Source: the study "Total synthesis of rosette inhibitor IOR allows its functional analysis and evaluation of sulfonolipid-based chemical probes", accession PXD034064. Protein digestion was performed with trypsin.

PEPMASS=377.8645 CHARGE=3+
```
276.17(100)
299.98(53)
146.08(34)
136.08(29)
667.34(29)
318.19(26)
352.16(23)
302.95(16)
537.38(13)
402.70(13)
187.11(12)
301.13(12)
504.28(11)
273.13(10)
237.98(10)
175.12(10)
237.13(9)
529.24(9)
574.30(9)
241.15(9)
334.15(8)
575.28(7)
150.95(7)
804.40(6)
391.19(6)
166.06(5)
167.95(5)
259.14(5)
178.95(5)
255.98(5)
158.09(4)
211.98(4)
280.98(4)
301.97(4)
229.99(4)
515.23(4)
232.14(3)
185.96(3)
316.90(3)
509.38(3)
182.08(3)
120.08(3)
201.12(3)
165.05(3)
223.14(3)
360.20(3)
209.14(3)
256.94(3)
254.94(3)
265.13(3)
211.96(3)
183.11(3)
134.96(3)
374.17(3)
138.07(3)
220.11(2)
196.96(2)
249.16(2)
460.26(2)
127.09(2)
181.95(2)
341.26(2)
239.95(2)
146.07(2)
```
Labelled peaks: y1 +R = 175.12 | y2 +T = 276.17 | y3 +D = 391.19 | y4 +I = 504.28 | y5 +Y = 667.34 | y6 +H = 804.40 | y6++ = 402.70 | y1-NH3 = 158.09 | y2-NH3 = 259.14 | y3-NH3 = 374.17 | a2 = 201.12 | int DVH = 352.16 | int DVHY = 515.23 | int HYID = 529.24 | Y immonium = 136.08
Shortlist:
- IDVHYIDTR - very strong
Mods: none
Formula: C50H78N14O16
Monoisotopic mass: 1130.5720 Da
Mass error: -0.3 ppm
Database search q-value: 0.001
Precursor neutral mass: 1130.572 Da